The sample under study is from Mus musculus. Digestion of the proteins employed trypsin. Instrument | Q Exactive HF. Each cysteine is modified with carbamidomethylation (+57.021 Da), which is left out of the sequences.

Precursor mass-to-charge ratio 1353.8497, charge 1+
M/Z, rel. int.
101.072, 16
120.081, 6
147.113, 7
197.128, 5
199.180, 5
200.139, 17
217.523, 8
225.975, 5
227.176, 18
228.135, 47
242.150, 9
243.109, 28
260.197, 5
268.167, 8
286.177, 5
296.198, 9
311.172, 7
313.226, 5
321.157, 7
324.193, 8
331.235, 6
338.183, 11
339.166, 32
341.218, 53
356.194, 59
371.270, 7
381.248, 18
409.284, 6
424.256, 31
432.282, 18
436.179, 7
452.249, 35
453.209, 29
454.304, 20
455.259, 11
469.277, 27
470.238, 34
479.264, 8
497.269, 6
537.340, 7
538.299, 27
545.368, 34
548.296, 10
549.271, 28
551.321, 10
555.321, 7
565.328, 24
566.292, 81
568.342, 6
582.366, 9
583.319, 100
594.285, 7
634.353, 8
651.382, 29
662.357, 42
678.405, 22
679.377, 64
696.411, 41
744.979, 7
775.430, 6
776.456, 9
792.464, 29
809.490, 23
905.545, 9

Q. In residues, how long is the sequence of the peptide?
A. It contains 12 residues.

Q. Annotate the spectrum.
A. [(583.319, "b5"), (679.377, "b6-NH3"), (356.194, "b3"), (341.218, "int(NLL)"), (228.135, "b2"), (696.411, "b6"), (545.368, "y5"), (470.238, "b4"), (792.464, "b7-NH3"), (243.109, "int(QN)"), (469.277, "int(LQNL)"), (809.490, "b7"), (454.304, "int(NLLI)"), (432.282, "y4"), (227.176, "int(LL)"), (200.139, "a2"), (101.072, "immonium Q"), (242.150, "int(LQ)"), (905.545, "b8-NH3"), (268.167, "int(LTA-H2O)"), (147.113, "y1"), (331.235, "y3"), (199.180, "int(LL-CO)"), (313.226, "y3-H2O"), (260.197, "y2"), (286.177, "int(LTA)")]

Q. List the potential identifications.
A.
1. NLQNLLILTAIK	secure